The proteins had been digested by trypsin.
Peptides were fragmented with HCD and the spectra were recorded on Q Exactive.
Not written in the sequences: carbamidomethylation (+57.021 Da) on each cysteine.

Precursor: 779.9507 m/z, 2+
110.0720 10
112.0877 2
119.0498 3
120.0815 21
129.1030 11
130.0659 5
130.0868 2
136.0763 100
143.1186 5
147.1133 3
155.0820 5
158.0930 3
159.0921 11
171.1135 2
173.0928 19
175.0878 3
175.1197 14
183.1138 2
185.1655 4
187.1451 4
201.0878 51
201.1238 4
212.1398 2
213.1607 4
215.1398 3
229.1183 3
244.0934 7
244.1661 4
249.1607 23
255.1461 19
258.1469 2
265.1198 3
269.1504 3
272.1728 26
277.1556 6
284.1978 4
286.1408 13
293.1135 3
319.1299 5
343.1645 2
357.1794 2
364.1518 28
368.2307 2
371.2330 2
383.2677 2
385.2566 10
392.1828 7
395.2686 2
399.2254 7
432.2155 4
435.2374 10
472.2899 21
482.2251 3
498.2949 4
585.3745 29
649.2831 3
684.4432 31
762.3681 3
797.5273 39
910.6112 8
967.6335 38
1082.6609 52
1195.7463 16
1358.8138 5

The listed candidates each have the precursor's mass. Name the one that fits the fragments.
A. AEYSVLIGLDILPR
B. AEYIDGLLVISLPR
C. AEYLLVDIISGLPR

B.

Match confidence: very high
Marked peaks: 175.1197 (y1 +R), 272.1728 (y2 +P), 385.2566 (y3 +L), 472.2899 (y4 +S), 585.3745 (y5 +I), 684.4432 (y6 +V), 797.5273 (y7 +L), 910.6112 (y8 +L), 967.6335 (y9 +G), 1082.6609 (y10 +D), 1195.7463 (y11 +I), 1358.8138 (y12 +Y), 201.0878 (b2 +AE), 364.1518 (b3 +Y), 649.2831 (b6 +IDG), 762.3681 (b7 +L), 158.0930 (y1-NH3), 255.1461 (y2-NH3), 368.2307 (y3-NH3), 173.0928 (a2), 143.1186 (int. GL-CO), 171.1135 (int. GL), 183.1138 (int. IS-H2O), 185.1655 (int. LV-CO), 201.1238 (int. IS), 213.1607 (int. LV), 229.1183 (int. ID), 249.1607 (int. YI-CO), 265.1198 (int. EY-CO), 277.1556 (int. YI), 284.1978 (int. GLL), 286.1408 (int. IDG), 293.1135 (int. EY), 383.2677 (int. GLLV), 392.1828 (int. YID), 399.2254 (int. IDGL), 112.0877 (imm R-NH3), 136.0763 (imm Y)